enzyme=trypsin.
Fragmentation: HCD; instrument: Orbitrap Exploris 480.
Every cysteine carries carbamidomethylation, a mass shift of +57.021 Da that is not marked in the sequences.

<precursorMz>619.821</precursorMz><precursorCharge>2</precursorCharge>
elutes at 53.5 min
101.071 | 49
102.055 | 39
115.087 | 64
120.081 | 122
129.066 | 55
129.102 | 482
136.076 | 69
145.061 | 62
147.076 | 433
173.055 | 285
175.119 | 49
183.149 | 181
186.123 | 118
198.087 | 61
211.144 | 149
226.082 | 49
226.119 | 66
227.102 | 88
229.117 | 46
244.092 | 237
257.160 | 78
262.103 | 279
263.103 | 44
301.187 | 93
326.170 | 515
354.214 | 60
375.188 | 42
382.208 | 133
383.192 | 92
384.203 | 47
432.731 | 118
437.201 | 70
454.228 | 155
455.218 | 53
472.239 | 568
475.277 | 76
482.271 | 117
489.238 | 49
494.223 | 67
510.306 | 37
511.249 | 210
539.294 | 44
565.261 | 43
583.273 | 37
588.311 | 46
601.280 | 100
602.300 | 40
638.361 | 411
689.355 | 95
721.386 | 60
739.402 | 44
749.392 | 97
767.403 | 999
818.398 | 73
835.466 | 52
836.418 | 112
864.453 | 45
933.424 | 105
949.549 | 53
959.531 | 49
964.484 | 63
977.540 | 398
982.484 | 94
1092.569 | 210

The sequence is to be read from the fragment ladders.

Taking the precursor at m/z 619.821 with its charge of 2+, we get a neutral mass of 1237.627 Da.

y ladder, read from the C-terminal end, beginning with water plus a proton (19.018):
y(n) 147.076: +128.058 = a gap (could be Q, or A + G, in either order)
y(n) 262.103: +115.027 = D
y(n) 375.188: +113.085 = L/I
y(n) 472.239: +97.051 = P
y(n) 601.280: +129.041 = E
y(n) 982.484: +381.204 = an unread stretch
End of the y ladder to MH+: 256.15 = a gap (could be K + Q, in either order)

b series, N-terminal end first, starting from the mass of a proton (1.007):
b(n) 129.066: +128.059 = a gap (could be Q, or A + G, in either order)
b(n) 257.160: +128.094 = K
b(n) 354.214: +97.054 = P
b(n) 482.271: +128.057 = Q
b(n) 539.294: +57.023 = G
b(n) 638.361: +99.067 = V
b(n) 767.403: +129.042 = E
b(n) 864.453: +97.050 = P
b(n) 977.540: +113.087 = L/I
b(n) 1092.569: +115.029 = D
Subtract the last b ion from the whole peptide (MH+, less water): 128.06 = a gap (could be Q, or A + G, in either order)

These singly charged ions give only part of the sequence: (128.059 Da)KPQGVEPLD(128.058 Da). Read L as L or I.

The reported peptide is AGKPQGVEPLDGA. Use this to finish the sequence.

128.059 = AG (calculated 128.059)
128.058 = GA (calculated 128.059)
Its calculated mass is 1237.630 Da, and the precursor gives 1237.627.

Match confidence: firm, 99%
Identified fragments:
- 101.071: a2
- 102.055: immonium E
- 129.066: b2
- 145.061: int. DG-CO
- 147.076: y2
- 173.055: int. DG
- 183.149: int. PL-CO
- 186.123: int. GK
- 211.144: int. PL
- 226.119: int. PQ
- 227.102: int. EP
- 229.117: int. VE
- 244.092: y3-H2O
- 257.160: b3
- 262.103: y3
- 326.170: int. VEP
- 354.214: b4
- 375.188: y4
- 382.208: int. PQGV
- 383.192: int. GVEP
- 384.203: b8^2+
- 432.731: b9^2+
- 454.228: y5-H2O
- 472.239: y5
- 482.271: b5
- 511.249: int. PQGVE
- 539.294: b6
- 583.273: y6-H2O
- 601.280: y6
- 638.361: b7
- 749.392: b8-H2O
- 767.403: b8
- 864.453: b9
- 949.549: a10
- 959.531: b10-H2O
- 977.540: b10
- 982.484: y10
- 1092.569: b11
Likely interfering peptide: ASFDETVEANR, 2+, precursor 619.79. Ions: y1 175.119, y4 489.238, y5 588.311, y6 689.355, y7 818.398, y8 933.424